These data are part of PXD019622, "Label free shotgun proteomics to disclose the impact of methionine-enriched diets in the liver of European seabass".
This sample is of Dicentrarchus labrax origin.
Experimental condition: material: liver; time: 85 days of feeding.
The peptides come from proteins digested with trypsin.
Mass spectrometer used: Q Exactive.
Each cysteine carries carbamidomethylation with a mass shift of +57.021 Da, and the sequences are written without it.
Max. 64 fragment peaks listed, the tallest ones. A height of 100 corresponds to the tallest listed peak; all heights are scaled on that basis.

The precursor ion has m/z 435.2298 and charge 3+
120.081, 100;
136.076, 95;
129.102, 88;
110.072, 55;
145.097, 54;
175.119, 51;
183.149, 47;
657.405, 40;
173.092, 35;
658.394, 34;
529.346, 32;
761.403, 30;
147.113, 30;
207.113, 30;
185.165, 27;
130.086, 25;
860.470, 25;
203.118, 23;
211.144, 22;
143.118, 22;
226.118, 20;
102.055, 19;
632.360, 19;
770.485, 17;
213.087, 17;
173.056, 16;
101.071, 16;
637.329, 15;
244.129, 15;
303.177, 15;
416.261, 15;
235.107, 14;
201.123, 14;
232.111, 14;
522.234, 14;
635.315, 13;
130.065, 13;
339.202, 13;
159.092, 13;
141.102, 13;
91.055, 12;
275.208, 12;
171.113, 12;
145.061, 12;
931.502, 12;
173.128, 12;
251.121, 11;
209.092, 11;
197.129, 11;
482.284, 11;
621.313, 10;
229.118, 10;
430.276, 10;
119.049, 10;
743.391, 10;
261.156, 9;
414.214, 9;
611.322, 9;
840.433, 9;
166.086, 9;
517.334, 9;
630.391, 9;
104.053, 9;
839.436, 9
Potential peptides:
- DGVTAVEDEIKK	99%
Modifications: none; Chemical formula: C55H94N14O22; Theoretical neutral mass: 1302.6667 Da; Bonds covered: 8 of 11; Measured neutral mass: 1302.668 Da; Residues whose order the peaks leave open: D1-G2, V3-T4, E9-I10
Fragment matches:
102.055 imm. E
129.102 y1-H2O
130.086 y1-NH3
145.061 a2
147.113 y1
173.056 b2
244.129 a3
275.208 y2
517.334 y4
632.360 y5
743.391 y6-H2O
761.403 y6
860.470 y7
931.502 y8